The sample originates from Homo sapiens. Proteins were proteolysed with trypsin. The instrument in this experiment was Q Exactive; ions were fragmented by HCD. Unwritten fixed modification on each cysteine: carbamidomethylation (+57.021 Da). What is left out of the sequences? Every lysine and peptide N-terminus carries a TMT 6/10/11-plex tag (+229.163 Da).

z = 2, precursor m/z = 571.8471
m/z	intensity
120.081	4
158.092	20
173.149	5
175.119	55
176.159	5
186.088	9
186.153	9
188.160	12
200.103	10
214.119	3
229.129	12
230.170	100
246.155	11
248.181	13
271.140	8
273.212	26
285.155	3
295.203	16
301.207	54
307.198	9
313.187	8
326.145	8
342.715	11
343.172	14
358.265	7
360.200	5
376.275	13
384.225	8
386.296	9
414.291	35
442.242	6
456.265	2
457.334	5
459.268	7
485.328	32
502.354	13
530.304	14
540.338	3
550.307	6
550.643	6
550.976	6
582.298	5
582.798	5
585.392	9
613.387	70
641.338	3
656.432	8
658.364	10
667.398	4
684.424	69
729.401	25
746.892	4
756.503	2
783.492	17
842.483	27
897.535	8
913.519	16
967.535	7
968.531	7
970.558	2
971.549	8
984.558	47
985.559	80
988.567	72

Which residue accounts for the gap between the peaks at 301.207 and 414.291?
Observed 113.084, residue mass 113.084, matched to leucine or isoleucine (L/I).

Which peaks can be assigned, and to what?
175.119 (y1 +R) | 246.155 (y2 +A) | 360.200 (y3 +N) | 459.268 (y4 +V) | 530.304 (y5 +A) | 658.364 (y6 +Q) | 729.401 (y7 +A) | 842.483 (y8 +L) | 301.207 (b1 +A) | 414.291 (b2 +L) | 485.328 (b3 +A) | 613.387 (b4 +Q) | 684.424 (b5 +A) | 783.492 (b6 +V) | 897.535 (b7 +N) | 158.092 (y1-NH3) | 229.129 (y2-NH3) | 343.172 (y3-NH3) | 442.242 (y4-NH3) | 641.338 (y6-NH3) | 667.398 (b5-NH3) | 273.212 (a1) | 386.296 (a2) | 457.334 (a3) | 585.392 (a4) | 656.432 (a5) | 186.088 (int NA) | 200.103 (int AQ) | 214.119 (int VN) | 271.140 (int AQA) | 285.155 (int AVN) | 313.187 (int LAQ) | 384.225 (int LAQA) | 230.170 (tag ion)

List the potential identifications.
ALAQAVNAR
Estimated confidence: 0.99

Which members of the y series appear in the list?
y1, y2, y3, y4, y5, y6, y7 and y8.